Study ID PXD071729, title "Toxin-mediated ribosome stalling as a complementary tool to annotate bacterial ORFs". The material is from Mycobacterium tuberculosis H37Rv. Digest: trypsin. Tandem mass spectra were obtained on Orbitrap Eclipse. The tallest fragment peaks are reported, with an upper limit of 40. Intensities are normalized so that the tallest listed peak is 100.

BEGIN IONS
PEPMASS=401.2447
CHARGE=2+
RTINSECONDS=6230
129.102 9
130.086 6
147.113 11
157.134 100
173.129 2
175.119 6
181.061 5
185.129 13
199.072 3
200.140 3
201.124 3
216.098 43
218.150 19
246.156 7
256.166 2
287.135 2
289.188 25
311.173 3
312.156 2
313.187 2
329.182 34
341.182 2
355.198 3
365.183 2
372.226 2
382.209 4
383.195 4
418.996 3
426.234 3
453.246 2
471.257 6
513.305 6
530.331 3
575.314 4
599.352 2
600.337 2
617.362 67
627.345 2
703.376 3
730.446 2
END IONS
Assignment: AISQLAAK
Est. probability: 0.99
Modified residues: none; Molecular formula: C35H64N10O11; Monoisotopic mass: 800.4756 Da; Matched intensity: 86%; Cleavages seen: 6 of 7; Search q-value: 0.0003; Protein match: Malate dehydrogenase (mdh, P9WK13); Protein positions: 164-171; Order taken from the database: Q4-L5
Labelled peaks:
| m/z | ion |
|---|---|
| 147.113 | y1+ |
| 218.150 | y2+ |
| 289.188 | y3+ |
| 530.331 | y5+ |
| 617.362 | y6+ |
| 730.446 | y7+ |
| 185.129 | b2+ |
| 513.305 | b5+ |
| 129.102 | y1-H2O+ |
| 130.086 | y1-NH3+ |
| 200.140 | y2-H2O+ |
| 201.124 | y2-NH3+ |
| 599.352 | y6-H2O+ |
| 600.337 | y6-NH3+ |
| 382.209 | b4-H2O+ |
| 383.195 | b4-NH3+ |
| 157.134 | a2+ |
| 216.098 | internal-SQ |
| 256.166 | internal-LAA |
| 311.173 | internal-ISQ-H2O |
| 313.187 | internal-QLA |
| 329.182 | internal-ISQ |